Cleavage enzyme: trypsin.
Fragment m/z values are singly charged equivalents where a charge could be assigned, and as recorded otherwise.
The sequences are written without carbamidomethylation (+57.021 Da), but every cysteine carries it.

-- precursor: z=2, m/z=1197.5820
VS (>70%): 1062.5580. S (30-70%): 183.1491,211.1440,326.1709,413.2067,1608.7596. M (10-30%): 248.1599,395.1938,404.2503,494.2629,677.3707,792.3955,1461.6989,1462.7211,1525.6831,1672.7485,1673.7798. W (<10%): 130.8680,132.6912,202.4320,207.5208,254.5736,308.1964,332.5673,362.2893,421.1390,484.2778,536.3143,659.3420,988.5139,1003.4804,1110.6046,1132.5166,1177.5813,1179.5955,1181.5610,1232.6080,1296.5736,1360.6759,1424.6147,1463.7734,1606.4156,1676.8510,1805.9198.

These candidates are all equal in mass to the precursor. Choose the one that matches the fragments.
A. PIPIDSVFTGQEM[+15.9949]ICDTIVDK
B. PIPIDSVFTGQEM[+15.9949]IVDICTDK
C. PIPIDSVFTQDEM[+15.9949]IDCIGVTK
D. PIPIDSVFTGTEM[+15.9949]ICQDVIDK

C. Matched b and y fragment ions: 6 for A, 6 for B, 12 for C and 6 for D.

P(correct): 99%
Peak labels:
248.1599 y(2)
404.2503 y(4)
677.3707 y(6)
792.3955 y(7)
1181.5610 y(10)
1296.5736 y(11)
1424.6147 y(12)
1525.6831 y(13)
1672.7485 y(14)
211.1440 b(2)
308.1964 b(3)
536.3143 b(5)
659.3420 y(6)-18
988.5139 y(9)-64
1608.7596 y(14)-64
183.1491 a(2)
326.1709 int. PID